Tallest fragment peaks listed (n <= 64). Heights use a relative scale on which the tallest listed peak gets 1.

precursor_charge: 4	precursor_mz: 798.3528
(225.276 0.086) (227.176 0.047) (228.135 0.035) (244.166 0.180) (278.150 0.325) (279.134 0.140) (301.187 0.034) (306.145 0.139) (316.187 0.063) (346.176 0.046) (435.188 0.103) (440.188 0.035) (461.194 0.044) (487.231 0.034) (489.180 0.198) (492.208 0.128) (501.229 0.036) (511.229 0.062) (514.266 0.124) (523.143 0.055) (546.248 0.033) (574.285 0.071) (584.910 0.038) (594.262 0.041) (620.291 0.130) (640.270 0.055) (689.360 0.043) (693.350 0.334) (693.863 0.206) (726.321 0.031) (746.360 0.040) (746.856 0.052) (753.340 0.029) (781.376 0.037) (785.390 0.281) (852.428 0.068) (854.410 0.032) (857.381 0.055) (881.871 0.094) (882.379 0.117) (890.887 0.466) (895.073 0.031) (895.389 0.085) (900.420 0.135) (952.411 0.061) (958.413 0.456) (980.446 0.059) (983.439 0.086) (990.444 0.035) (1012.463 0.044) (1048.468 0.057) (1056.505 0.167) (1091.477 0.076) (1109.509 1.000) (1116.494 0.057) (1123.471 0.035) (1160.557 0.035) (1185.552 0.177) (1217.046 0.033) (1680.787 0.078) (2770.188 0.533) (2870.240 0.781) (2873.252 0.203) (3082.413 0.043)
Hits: none found

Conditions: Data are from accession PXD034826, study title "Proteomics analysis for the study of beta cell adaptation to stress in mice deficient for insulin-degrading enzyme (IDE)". Species of origin: Mus musculus. Conditions of this sample: strain: NOD; material: pancreatic islets. For digestion, trypsin was used. The data come from timsTOF. Fragments with a clear isotope pattern were recalculated as singly charged ions.